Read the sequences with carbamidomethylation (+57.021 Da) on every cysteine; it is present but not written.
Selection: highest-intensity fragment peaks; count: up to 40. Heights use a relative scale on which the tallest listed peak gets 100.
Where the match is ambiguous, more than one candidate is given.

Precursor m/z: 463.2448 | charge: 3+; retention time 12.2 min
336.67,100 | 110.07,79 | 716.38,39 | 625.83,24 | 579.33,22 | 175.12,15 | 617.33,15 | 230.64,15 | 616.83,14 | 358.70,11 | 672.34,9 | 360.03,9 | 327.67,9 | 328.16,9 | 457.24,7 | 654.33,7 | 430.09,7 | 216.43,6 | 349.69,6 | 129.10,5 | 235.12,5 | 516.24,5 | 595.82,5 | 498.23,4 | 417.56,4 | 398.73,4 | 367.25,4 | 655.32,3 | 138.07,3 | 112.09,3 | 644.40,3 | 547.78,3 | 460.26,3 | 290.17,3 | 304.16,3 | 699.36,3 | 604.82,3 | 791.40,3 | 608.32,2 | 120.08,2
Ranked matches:
1. HPLRPDPDRER: very high, 99%
Modifications: none
Elemental formula: C58H94N22O18
Precursor mass error: +0.7 ppm
Backbone bonds with an ion: 6 of 10
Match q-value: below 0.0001
Order not fixed by the main ion series: L3-D6, P7-D8
Ion assignments: immonium H at 110.07, immonium R-NH3 at 112.09, y1 at 175.12, y3++ at 230.64, b2 at 235.12, y2 at 304.16, y5-H2O++ at 327.67, y5-NH3++ at 328.16, y5++ at 336.67, b6-H2O++ at 349.69, b6++ at 358.70, internal PLR at 367.25, y10+++ at 417.56, precursor-H2O+++ at 457.24, y3 at 460.26, internal PDRE at 498.23, internal PLRPD at 579.33, y10-H2O++ at 616.83, y10-NH3++ at 617.33, y10++ at 625.83, y5-H2O at 654.33, y5-NH3 at 655.32, y5 at 672.34, b6-NH3 at 699.36, b6 at 716.38

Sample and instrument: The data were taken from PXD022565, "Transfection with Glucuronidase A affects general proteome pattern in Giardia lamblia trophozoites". Species: Giardia duodenalis assemblage B. The study tests how stable transfection with a plasmid expressing a foreign gene (E. coli glucuronidase A, GusA, with a puromycin resistance marker) changes the whole proteome of Giardia lamblia WBC6 trophozoites. Untransfected and GusA-transfected trophozoites were compared by label-free shotgun proteomics with three biological replicates each and three repeat injections. Recorded for this sample: strain: WBC6; material: trophozoites; genotype: wild type (untransfected); medium: modified TYI-S-33. Peptides were produced with trypsin as the protease. The fragmentation method was HCD, and the measurements were made on Q Exactive HF.